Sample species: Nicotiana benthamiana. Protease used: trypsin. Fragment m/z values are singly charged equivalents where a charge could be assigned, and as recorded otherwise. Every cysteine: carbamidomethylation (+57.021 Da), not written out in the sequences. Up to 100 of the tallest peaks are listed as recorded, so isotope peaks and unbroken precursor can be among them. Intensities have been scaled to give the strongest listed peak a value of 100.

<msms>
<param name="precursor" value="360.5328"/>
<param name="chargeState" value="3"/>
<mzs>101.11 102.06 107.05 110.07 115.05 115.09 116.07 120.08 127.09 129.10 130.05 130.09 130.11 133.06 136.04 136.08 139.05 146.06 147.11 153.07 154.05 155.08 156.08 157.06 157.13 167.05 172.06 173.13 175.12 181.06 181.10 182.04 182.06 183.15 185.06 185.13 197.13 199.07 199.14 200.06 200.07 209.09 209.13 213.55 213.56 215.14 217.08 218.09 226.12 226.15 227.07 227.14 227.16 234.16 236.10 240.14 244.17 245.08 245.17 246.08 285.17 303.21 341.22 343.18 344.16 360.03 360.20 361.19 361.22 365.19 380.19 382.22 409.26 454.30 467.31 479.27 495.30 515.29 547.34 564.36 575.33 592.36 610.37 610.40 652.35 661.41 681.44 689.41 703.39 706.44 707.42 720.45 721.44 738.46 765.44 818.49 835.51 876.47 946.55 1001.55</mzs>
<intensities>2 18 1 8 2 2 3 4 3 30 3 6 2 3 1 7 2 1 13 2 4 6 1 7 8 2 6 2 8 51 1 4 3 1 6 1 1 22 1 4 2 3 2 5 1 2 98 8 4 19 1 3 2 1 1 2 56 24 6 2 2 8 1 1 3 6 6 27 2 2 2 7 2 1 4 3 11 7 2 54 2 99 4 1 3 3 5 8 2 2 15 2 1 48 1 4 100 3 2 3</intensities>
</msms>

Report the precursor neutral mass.
1078.577 Da, i.e. (m/z − 1.00728) × 3.

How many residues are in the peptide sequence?
A total of 10 residues.

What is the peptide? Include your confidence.
DEPGARPIPK
Chance of being right: 99%

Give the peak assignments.
  101.11 K immonium
  102.06 E immonium
  127.09 PG-CO internal
  129.10 y1-H2O
  130.09 y1-NH3
  130.11 y1-H2O M+1
  147.11 y1
  155.08 PG internal
  217.08 a2
  218.09 a2 M+1
  226.12 PGA internal
  226.15 y2-H2O
  227.07 b2-H2O
  227.14 y2-NH3
  227.16 y2-H2O M+1
  244.17 y2
  245.08 b2
  245.17 y2 M+1
  246.08 b2 M+1
  285.17 GAR internal
  341.22 y6²⁺
  382.22 PGAR internal
  454.30 y4
  479.27 PGARP internal
  592.36 PGARPI internal
  610.40 y5
  681.44 y6
  721.44 y7-NH3
  738.46 y7
  818.49 y8-NH3
  835.51 y8
  946.55 y9-H2O